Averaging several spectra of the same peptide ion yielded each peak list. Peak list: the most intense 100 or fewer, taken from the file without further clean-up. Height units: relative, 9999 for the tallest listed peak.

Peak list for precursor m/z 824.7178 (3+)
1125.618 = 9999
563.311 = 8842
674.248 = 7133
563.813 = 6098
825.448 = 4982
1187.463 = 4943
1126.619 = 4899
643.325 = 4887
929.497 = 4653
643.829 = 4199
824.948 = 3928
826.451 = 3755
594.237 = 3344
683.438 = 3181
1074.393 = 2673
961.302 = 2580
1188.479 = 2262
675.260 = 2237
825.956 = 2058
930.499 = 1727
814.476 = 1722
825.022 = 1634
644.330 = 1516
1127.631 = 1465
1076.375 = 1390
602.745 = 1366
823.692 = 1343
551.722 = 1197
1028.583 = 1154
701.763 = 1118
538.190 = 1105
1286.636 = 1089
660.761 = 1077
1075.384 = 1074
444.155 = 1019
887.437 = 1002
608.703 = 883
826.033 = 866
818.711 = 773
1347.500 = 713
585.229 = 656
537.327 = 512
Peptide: SSQDHDC[+57.0215]MLLC[+57.0215]PVDMPVQVLK (high)
Mods: carbamidomethylation on C7 and carbamidomethylation on C11; Calculated monoisotopic mass: 2471.1317 Da; Matched intensity: 74%
Peaks accounted for:
- y6, 683.44
- y7, 814.48
- y8, 929.50
- y9, 1028.58
- y10, 1125.62
- y10²⁺, 563.31
- y11²⁺, 643.33
- b8, 961.30
- b9, 1074.39
- b10, 1187.46
- b10²⁺, 594.24
- b11, 1347.50
- b11²⁺, 674.25
- b5-NH3, 538.19
- b10-H2O²⁺, 585.23
- precursor-H2O³⁺, 818.71
- PVQVL internal, 537.33
- y10²⁺ iso1, 563.81
- y11²⁺ iso1, 643.83
- y11²⁺ iso2, 644.33
- y8 iso1, 930.50
- b9 iso1, 1075.38
- b9 iso2, 1076.38
- y10 iso1, 1126.62
- y10 iso2, 1127.63
- b10 iso1, 1188.48

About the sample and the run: The biological source of the sample is Zea mays. Dissociation method: CID.